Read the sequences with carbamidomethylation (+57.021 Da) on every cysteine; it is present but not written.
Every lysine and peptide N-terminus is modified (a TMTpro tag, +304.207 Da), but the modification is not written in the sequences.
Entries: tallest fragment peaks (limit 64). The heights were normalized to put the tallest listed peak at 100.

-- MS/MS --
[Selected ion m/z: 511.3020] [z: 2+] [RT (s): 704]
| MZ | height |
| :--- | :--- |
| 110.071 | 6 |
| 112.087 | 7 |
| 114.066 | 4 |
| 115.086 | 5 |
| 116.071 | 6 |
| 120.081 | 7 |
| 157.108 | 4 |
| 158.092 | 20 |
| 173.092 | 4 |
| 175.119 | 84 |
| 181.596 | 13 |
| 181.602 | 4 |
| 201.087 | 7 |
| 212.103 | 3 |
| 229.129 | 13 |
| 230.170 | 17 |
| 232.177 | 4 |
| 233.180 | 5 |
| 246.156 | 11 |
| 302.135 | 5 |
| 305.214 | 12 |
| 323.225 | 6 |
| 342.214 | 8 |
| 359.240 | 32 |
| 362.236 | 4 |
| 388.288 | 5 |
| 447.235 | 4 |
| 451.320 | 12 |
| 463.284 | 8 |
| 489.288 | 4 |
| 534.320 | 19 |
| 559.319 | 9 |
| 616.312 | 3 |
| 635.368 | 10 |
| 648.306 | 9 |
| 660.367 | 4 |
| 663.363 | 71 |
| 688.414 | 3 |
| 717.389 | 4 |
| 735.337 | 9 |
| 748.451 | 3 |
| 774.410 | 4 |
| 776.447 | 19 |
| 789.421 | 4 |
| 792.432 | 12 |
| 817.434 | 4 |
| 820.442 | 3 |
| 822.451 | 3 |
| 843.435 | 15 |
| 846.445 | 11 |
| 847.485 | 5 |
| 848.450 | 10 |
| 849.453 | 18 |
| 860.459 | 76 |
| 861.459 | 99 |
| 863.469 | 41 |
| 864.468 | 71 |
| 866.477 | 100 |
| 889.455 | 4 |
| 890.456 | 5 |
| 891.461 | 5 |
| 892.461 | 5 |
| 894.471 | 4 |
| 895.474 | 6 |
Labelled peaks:
175.119	y1 +R
246.156	y2 +A
359.240	y3 +L
559.319	y5 +AE
660.367	y6 +T
362.236	b1 +G
463.284	b2 +T
534.320	b3 +A
663.363	b4 +E
776.447	b5 +L
847.485	b6 +A
157.108	y1-H2O
158.092	y1-NH3
229.129	y2-NH3
342.214	y3-NH3
635.368	a4
748.451	a5
302.135	int(TAE)
112.087	R-NH3 immonium
305.214	intact tag
Call: GTAELAR 0.99
Mods: only the fixed ones; Formula: C37[13C]7H77N11[15N]2O14; Calculated mass: 1020.5888 Da; Matched intensity: 35%; Neutral mass: 1020.589 Da

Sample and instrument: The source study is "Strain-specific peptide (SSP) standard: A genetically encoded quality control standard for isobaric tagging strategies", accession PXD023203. The sample derives from Mus musculus. Experimental condition: material: liver; mixed channels: liver from 8 mouse strains (129S1/SvImJ, A/J, C57BL/6J, CAST/EiJ, NOD/ShiLtJ, NZO/HlLtJ, PWK/PhJ, WSB/EiJ). Digestion was done with trypsin. Fragmentation: HCD; instrument: Orbitrap Eclipse.